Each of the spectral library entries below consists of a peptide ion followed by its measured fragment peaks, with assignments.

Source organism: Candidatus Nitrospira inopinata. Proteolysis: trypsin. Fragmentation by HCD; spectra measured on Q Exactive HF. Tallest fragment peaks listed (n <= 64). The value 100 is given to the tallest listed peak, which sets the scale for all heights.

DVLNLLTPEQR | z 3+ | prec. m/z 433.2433
92.017 -- 12
115.076 -- 4
116.983 -- 7
120.081 -- 8
123.989 -- 4
127.087 -- 9
129.103 -- 100
134.994 -- 5
142.086 -- 11
144.048 -- 5
148.955 -- 25
157.097 -- 52
158.093 -- 4 "y1-NH3"
169.097 -- 7
175.119 -- 30 "y1"
176.020 -- 4
183.114 -- 6
185.165 -- 19 "int. VL-CO"
187.108 -- 98 "a2"
199.108 -- 5 "int. TP"
200.140 -- 13 "int. LN-CO"
211.108 -- 4
211.144 -- 9
213.160 -- 6 "int. VL"
215.103 -- 30 "b2"
215.139 -- 6 "int. LT"
227.103 -- 6 "int. PE"
228.135 -- 50 "int. LN"
229.129 -- 4
239.964 -- 13
246.157 -- 5
255.171 -- 4
265.141 -- 39 "y4^2+"
286.152 -- 6 "y2-NH3"
296.197 -- 6
303.178 -- 44 "y2"
303.407 -- 5
303.429 -- 5
328.187 -- 17 "b3"
341.219 -- 16 "int. LNL"
355.199 -- 4
376.198 -- 5
393.226 -- 7
397.208 -- 4
409.281 -- 4
442.231 -- 25 "b4"
456.246 -- 3
494.273 -- 46
510.294 -- 5
512.248 -- 5 "y4-NH3"
529.274 -- 91 "y4"
538.286 -- 6 "b5-NH3"
555.314 -- 19 "b5"
586.296 -- 15
591.290 -- 9
592.280 -- 5
609.300 -- 71
630.322 -- 41 "y5"
690.359 -- 5
708.369 -- 61
725.395 -- 9 "y6-H2O"
743.405 -- 9 "y6"
838.480 -- 4 "y7-H2O"
856.487 -- 5 "y7"
Est. probability: 99%

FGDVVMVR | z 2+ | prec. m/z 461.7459
70.066 -- 5
72.082 -- 12 "immonium V"
84.082 -- 6
86.097 -- 21
102.056 -- 2
102.092 -- 2
103.055 -- 1
110.072 -- 4
112.087 -- 1 "immonium R-NH3"
115.087 -- 1
116.071 -- 1
120.081 -- 100 "immonium F"
127.087 -- 8
129.103 -- 4
132.081 -- 2
141.066 -- 1
145.061 -- 1 "int. GD-CO"
153.077 -- 2
158.093 -- 2 "y1-NH3"
173.056 -- 1 "int. GD"
175.119 -- 18 "y1"
177.103 -- 10 "a2"
181.072 -- 3
187.108 -- 6 "int. DV-CO"
199.145 -- 1 "int. VV"
203.122 -- 2 "int. VM-CO"
205.098 -- 12 "b2"
210.026 -- 2
215.103 -- 2 "int. DV"
223.156 -- 1
231.117 -- 3 "int. VM"
244.129 -- 1
248.140 -- 2
251.151 -- 1
257.161 -- 4 "y2-NH3"
272.124 -- 2 "int. GDV"
274.188 -- 3 "y2"
276.167 -- 1
294.156 -- 1
314.172 -- 2 "int. DVV"
320.125 -- 22 "b3"
359.029 -- 1
371.194 -- 1 "int. GDVV"
388.202 -- 3 "y3-NH3"
391.198 -- 4 "a4"
405.228 -- 12 "y3"
415.563 -- 1
419.194 -- 1 "b4"
420.200 -- 2
438.210 -- 3
458.576 -- 2
458.911 -- 1
496.272 -- 3
496.606 -- 2
504.297 -- 25 "y4"
519.290 -- 2
537.279 -- 2
545.268 -- 2
562.296 -- 2
603.366 -- 17 "y5"
614.330 -- 1
687.361 -- 1
718.392 -- 14 "y6"
775.414 -- 22 "y7"
Est. probability: 99%

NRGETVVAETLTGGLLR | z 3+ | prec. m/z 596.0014
127.087 -- 4
136.076 -- 4
171.113 -- 5 "int. VA"
173.092 -- 5 "int. AE-CO"
175.119 -- 23 "y1"
178.044 -- 32
186.088 -- 4
187.145 -- 10 "int. TL-CO"
195.077 -- 4
201.087 -- 15 "int. AE"
210.026 -- 6
213.087 -- 9
215.139 -- 6 "int. TL"
228.135 -- 3 "int. GGL"
232.141 -- 5
271.177 -- 5 "y2-NH3"
284.125 -- 15 "int. AET-H2O"
288.204 -- 6 "y2"
302.135 -- 4 "int. AET"
315.130 -- 6
315.173 -- 4
320.165 -- 5 "b6-H2O^2+"
329.170 -- 4 "b6^2+"
347.167 -- 3
378.705 -- 13 "b7^2+"
400.230 -- 6
414.195 -- 5
414.226 -- 7 "b8^2+"
457.216 -- 4 "b4"
458.309 -- 16 "y4"
513.316 -- 4
515.331 -- 63 "y5"
520.264 -- 5 "b10-H2O^2+"
529.269 -- 6 "b10^2+"
540.254 -- 6 "b5-H2O"
553.300 -- 4
558.264 -- 17 "b5"
562.808 -- 4
613.304 -- 6
616.379 -- 100 "y6"
626.405 -- 5
629.339 -- 14 "a6"
657.333 -- 66 "b6"
711.451 -- 4 "y7-H2O"
728.413 -- 12
729.464 -- 30 "y7"
756.401 -- 61 "b7"
776.409 -- 4
777.410 -- 5
780.437 -- 4
799.444 -- 7 "a8"
812.502 -- 5 "y8-H2O"
827.439 -- 32 "b8"
830.511 -- 29 "y8"
908.495 -- 3
928.485 -- 5 "a9"
941.541 -- 8 "y9-H2O"
956.481 -- 23 "b9"
959.556 -- 14 "y9"
1012.583 -- 10 "y10-H2O"
1029.534 -- 3 "a10"
1030.592 -- 14 "y10"
1039.518 -- 22 "b10-H2O"
1057.528 -- 13 "b10"
Est. probability: 99%

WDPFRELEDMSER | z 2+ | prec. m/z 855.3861
120.081 -- 2 "immonium F"
127.087 -- 2
129.103 -- 1
130.066 -- 1
136.076 -- 2
158.093 -- 1 "y1-NH3"
159.092 -- 2 "immonium W"
175.119 -- 13 "y1"
176.202 -- 1
210.026 -- 1
217.134 -- 1
226.119 -- 3
244.130 -- 3
315.167 -- 5
384.188 -- 3
401.231 -- 1 "int. PFR"
421.257 -- 3
435.188 -- 1
455.226 -- 2
522.236 -- 15 "y4"
637.263 -- 2 "y5"
683.820 -- 1
690.677 -- 2
695.827 -- 2 "y11-H2O^2+"
696.320 -- 6 "y11-NH3^2+"
699.333 -- 3
699.668 -- 2
704.682 -- 1
704.831 -- 100 "y11^2+"
705.008 -- 2
753.832 -- 1 "y12-NH3^2+"
766.303 -- 1 "y6"
772.399 -- 2 "int. PFRELE"
812.432 -- 7
838.419 -- 6
846.866 -- 2 "parent-NH3^2+"
879.383 -- 2 "y7"
887.428 -- 9
1008.432 -- 2 "y8"
1147.505 -- 1 "y9-NH3"
1188.535 -- 5 "b9"
1234.543 -- 3
1391.627 -- 2 "y11-NH3"
1535.639 -- 1 "b12"
Est. probability: 99%